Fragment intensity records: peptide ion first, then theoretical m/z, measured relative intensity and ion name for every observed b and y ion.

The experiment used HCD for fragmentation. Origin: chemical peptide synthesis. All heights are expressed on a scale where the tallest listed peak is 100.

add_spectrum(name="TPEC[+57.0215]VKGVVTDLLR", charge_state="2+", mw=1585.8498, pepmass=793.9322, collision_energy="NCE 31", peakList=[(175.119, 16, "y1"), (199.108, 11, "b2"), (288.203, 4, "y2"), (328.150, 11, "b3"), (401.287, 31, "y3"), (488.181, 23, "b4"), (500.811, 6, "y9++"), (516.314, 4, "y4"), (587.249, 19, "b5"), (593.792, 2, "b11++"), (617.362, 12, "y5"), (630.361, 31, "y11++"), (650.334, 1, "b12++"), (694.882, 23, "y12++"), (715.344, 11, "b6"), (716.430, 25, "y6"), (743.408, 57, "y13++"), (815.499, 13, "y7"), (871.434, 8, "b8"), (872.520, 100, "y8"), (970.503, 4, "b9"), (1000.615, 76, "y9"), (1071.550, 1, "b10"), (1099.683, 26, "y10"), (1186.577, 7, "b11"), (1259.714, 19, "y11"), (1388.757, 10, "y12")])

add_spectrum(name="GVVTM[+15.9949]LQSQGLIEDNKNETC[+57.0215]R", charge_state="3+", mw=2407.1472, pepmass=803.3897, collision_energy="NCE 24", peakList=[(157.097, 30, "b2"), (175.119, 4, "y1"), (256.166, 33, "b3"), (335.150, 1, "y2"), (357.213, 22, "b4"), (404.193, 1, "y6++"), (436.197, 5, "y3"), (461.214, 7, "y7++"), (504.249, 15, "b5"), (518.727, 6, "y8++"), (565.240, 3, "y4"), (583.249, 16, "y9++"), (617.333, 15, "b6"), (639.791, 12, "y10++"), (679.283, 9, "y5"), (696.333, 4, "y11++"), (724.844, 34, "y12++"), (788.873, 18, "y13++"), (807.378, 1, "y6"), (832.389, 90, "y14++"), (896.418, 85, "y15++"), (921.421, 8, "y7"), (952.960, 100, "y16++"), (960.482, 3, "b9"), (1017.503, 3, "b10"), (1026.478, 53, "y17++"), (1036.448, 5, "y8"), (1077.002, 82, "y18++"), (1126.536, 19, "y19++"), (1165.490, 8, "y9"), (1278.574, 3, "y10"), (1448.680, 3, "y12"), (1663.770, 1, "y14")])

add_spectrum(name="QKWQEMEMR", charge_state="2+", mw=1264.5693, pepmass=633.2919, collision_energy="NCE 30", peakList=[(175.119, 22, "y1"), (257.161, 3, "b2"), (306.159, 34, "y2"), (435.202, 15, "y3"), (443.240, 16, "b3"), (566.242, 26, "y4"), (569.263, 19, "y8++"), (695.285, 29, "y5"), (823.344, 43, "y6"), (1009.423, 100, "y7")])

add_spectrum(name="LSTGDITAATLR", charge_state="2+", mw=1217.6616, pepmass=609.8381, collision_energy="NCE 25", peakList=[(175.119, 4, "y1"), (201.123, 28, "b2"), (288.203, 5, "y2"), (302.171, 1, "b3"), (359.193, 8, "b4"), (373.232, 1, "y7++"), (389.251, 11, "y3"), (459.256, 1, "y9++"), (460.288, 20, "y4"), (474.219, 17, "b5"), (509.780, 36, "y10++"), (531.325, 35, "y5"), (553.296, 13, "y11++"), (587.304, 9, "b6"), (632.373, 100, "y6"), (688.351, 3, "b7"), (745.457, 34, "y7"), (759.388, 2, "b8"), (830.425, 1, "b9"), (860.484, 24, "y8"), (917.505, 46, "y9"), (931.473, 1, "b10"), (1018.553, 52, "y10"), (1105.585, 23, "y11")])

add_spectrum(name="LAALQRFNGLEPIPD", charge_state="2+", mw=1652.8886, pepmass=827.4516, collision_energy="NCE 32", peakList=[(134.045, 1, "y1"), (185.128, 4, "b2"), (231.098, 100, "y2"), (256.166, 4, "b3"), (344.182, 1, "y3"), (369.250, 1, "b4"), (441.234, 2, "y4"), (486.275, 2, "b9++"), (542.817, 1, "b10++"), (570.277, 1, "y5"), (607.338, 2, "b11++"), (653.409, 2, "b6"), (655.864, 1, "b12++"), (800.478, 1, "b7"), (914.521, 3, "b8"), (971.542, 4, "b9"), (1084.626, 7, "b10"), (1213.669, 28, "b11"), (1285.654, 1, "y11"), (1310.722, 1, "b12"), (1423.806, 23, "b13")])

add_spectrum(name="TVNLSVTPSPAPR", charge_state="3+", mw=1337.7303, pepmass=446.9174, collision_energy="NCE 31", peakList=[(175.119, 49, "y1"), (201.123, 100, "b2"), (272.172, 21, "y2"), (312.677, 8, "y6++"), (315.166, 35, "b3"), (343.209, 10, "y3"), (440.262, 20, "y4"), (515.282, 8, "b5"), (527.294, 14, "y5"), (624.346, 65, "y6"), (725.394, 29, "y7"), (824.462, 24, "y8"), (911.495, 44, "y9")])

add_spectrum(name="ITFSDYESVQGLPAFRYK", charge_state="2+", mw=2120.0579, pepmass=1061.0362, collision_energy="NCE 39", peakList=[(147.113, 5, "y1"), (215.139, 24, "b2"), (466.277, 12, "y3"), (781.436, 100, "y6"), (894.520, 12, "y7"), (951.541, 62, "y8"), (1079.600, 47, "y9"), (1178.668, 19, "y10"), (1265.700, 54, "y11"), (1394.743, 35, "y12"), (1557.806, 16, "y13"), (1672.833, 6, "y14"), (1759.865, 8, "y15")])

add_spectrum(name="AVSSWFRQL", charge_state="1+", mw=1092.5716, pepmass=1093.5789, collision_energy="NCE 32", peakList=[(260.160, 13, "y2"), (345.177, 19, "b4"), (416.262, 11, "y3"), (531.256, 23, "b5"), (563.330, 17, "y4"), (678.325, 13, "b6"), (749.409, 15, "y5"), (834.426, 100, "b7"), (962.484, 43, "b8")])

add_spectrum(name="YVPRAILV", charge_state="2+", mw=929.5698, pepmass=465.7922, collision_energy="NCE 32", peakList=[(118.086, 8, "y1"), (231.170, 4, "y2"), (263.139, 6, "b2"), (334.726, 1, "y6++"), (350.711, 1, "b6++"), (516.293, 1, "b4"), (571.393, 1, "y5"), (587.330, 3, "b5"), (668.445, 100, "y6"), (700.414, 8, "b6"), (767.514, 2, "y7"), (813.498, 6, "b7")])

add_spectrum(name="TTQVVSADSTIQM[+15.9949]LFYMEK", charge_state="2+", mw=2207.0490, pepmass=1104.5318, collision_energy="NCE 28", peakList=[(147.113, 7, "y1"), (331.161, 55, "b3"), (407.196, 35, "y3"), (430.230, 100, "b4"), (529.298, 34, "b5"), (570.259, 36, "y4"), (687.367, 7, "b7"), (717.328, 26, "y5"), (802.394, 8, "b8"), (830.412, 22, "y6"), (889.426, 12, "b9"), (977.447, 32, "y7"), (1218.590, 29, "y9"), (1319.637, 11, "y10"), (1406.669, 11, "y11"), (1521.696, 30, "y12"), (1592.734, 10, "y13"), (1679.766, 42, "y14"), (1778.834, 9, "y15")])